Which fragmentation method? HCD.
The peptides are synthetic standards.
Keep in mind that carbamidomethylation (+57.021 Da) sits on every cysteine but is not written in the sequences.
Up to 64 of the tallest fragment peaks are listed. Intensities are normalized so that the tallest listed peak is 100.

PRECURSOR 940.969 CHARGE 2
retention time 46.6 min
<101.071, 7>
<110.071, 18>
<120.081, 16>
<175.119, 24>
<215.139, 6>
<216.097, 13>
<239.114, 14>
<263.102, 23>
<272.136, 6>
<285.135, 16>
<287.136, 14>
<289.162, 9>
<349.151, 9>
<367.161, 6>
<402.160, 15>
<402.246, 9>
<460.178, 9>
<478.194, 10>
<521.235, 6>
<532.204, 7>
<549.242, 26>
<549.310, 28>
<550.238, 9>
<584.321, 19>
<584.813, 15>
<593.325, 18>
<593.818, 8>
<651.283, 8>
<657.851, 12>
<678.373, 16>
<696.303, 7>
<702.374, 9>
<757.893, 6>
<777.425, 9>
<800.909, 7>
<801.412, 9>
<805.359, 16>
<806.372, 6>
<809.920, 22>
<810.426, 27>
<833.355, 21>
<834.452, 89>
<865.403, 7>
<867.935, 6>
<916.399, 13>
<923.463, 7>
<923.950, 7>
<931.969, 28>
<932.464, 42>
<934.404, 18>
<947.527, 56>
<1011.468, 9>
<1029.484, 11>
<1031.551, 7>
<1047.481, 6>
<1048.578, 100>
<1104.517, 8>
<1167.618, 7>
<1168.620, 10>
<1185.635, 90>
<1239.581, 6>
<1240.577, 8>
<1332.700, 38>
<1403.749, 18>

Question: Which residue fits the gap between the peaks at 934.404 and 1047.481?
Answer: The two peaks differ by 113.077; this matches leucine or isoleucine (L/I), residue mass 113.084.

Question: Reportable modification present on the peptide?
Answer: The answer is no.

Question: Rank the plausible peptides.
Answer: FDSQAFHTIGVEFLNR
Confidence in the match: 0.99
Could also be: none found

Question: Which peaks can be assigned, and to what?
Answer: Q immonium at 101.07; H immonium at 110.07; F immonium at 120.08; y1 at 175.12; TI internal at 215.14; SQ internal at 216.10; HT internal at 239.11; b2 at 263.10; y2-NH3 at 272.14; FH internal at 285.14; SQA internal at 287.14; y2 at 289.16; DSQA internal at 402.16; y3 at 402.25; b4-H2O at 460.18; b4 at 478.19; b5-NH3 at 532.20; y4 at 549.31; y10-H2O 2+ at 584.32; y10-NH3 2+ at 584.81; y10 2+ at 593.33; y11-H2O 2+ at 657.85; b6 at 696.30; y12 2+ at 702.37; y13-NH3 2+ at 757.89; y6 at 777.43; y14-H2O 2+ at 800.91; y14-NH3 2+ at 801.41; a7 at 805.36; y14 2+ at 809.92; y14 2+ isotope at 810.43; b7 at 833.36; y7 at 834.45; b8-H2O at 916.40; precursor-H2O 2+ at 931.97; precursor-NH3 2+ at 932.46; b8 at 934.40; y8 at 947.53; b9-H2O at 1029.48; y9-NH3 at 1031.55; b9 at 1047.48; y9 at 1048.58; b10 at 1104.52; y10-H2O at 1167.62; y10-NH3 at 1168.62; y10 at 1185.64; y11 at 1332.70; y12 at 1403.75